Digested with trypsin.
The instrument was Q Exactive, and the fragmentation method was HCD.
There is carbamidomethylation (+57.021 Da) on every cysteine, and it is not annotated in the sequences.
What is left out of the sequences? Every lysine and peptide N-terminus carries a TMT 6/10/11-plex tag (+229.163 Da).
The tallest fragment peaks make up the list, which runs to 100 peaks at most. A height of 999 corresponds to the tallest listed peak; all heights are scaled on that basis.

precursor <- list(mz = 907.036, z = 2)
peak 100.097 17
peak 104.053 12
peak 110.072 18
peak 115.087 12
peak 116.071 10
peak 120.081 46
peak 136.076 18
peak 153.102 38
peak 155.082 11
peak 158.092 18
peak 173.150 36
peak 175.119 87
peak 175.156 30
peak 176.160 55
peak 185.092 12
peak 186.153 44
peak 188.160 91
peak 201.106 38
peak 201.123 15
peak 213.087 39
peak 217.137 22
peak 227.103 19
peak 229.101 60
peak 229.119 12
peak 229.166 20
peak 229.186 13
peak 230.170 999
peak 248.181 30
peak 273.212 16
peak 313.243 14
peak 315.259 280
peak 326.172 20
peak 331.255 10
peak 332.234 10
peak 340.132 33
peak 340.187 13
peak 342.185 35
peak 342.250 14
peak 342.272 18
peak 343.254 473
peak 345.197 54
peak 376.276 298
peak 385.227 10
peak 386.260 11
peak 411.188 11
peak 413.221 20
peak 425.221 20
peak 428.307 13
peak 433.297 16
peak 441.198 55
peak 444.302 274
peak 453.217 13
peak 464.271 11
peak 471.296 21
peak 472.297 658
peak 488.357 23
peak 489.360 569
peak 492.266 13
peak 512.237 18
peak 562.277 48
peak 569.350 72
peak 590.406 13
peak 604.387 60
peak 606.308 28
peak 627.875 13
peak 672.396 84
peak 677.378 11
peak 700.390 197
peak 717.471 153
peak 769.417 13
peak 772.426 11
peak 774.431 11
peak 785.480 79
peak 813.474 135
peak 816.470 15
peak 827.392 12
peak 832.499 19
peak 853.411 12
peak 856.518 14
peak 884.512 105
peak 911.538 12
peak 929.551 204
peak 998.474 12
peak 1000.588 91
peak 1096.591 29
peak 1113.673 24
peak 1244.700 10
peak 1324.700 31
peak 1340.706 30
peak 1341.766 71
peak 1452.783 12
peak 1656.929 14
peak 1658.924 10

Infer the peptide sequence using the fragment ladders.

The precursor at m/z 907.036, charge 2+, has a neutral mass of 1812.057 Da.

Start at 19.018 (water plus a proton) and follow the y series from the C-terminus:
y1 376.276: +357.258 = K(+229.16)
y2 489.360: +113.084 = L/I
y3 604.387: +115.027 = D
y4 717.471: +113.084 = L/I
y5 832.499: +115.028 = D
y6 929.551: +97.052 = P
y7 1000.588: +71.037 = A
y8 1113.673: +113.085 = L/I
y10 1341.766: +228.093 = a gap that fits D + L/I, or E + V, or M + P, or N + N (order open)
From the last y ion to the whole peptide (MH+): 471.30 = a gap that fits E + L/I, after taking off the terminal +229.16 (order open)

Starting from a proton (1.007), the b series reads from the N-terminus:
b1 343.254: +342.247 = L/I with the terminal +229.16
b2 472.297: +129.043 = E
b3 569.350: +97.053 = P
b4 700.390: +131.040 = M
b5 813.474: +113.084 = L/I
b6 884.512: +71.038 = A
b8 1096.591: +212.079 = a gap that fits D + P (order open)
b10 1324.700: +228.109 = a gap that fits D + L/I, or E + V, or M + P (order open)
Subtract the last b ion from the whole peptide (MH+, less water): 470.35 = a gap that fits K(+229.16) + L/I (order open)

Matched to LEPMIAPDLDLK, 1812.047 Da calc. Telling L from I takes more than these masses.

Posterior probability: 99%
Annotated peaks: 104.053: M immonium; 185.092: internal PD-28; 201.106: internal PM-28; 201.123: internal DL-28; 213.087: internal PD; 227.103: internal EP; 229.101: internal PM; 229.119: internal DL; 230.170: whole tag; 315.259: a1; 326.172: internal PDL; 342.185: internal PMI; 343.254: b1; 376.276: y1; 413.221: internal PMIA; 441.198: internal PDLD; 444.302: a2; 472.297: b2; 489.360: y2; 569.350: b3; 604.387: y3; 672.396: a4; 700.390: b4; 717.471: y4; 785.480: a5; 813.474: b5; 832.499: y5; 856.518: a6; 884.512: b6; 911.538: y6-18; 929.551: y6; 1000.588: y7; 1096.591: b8; 1113.673: y8; 1324.700: b10; 1341.766: y10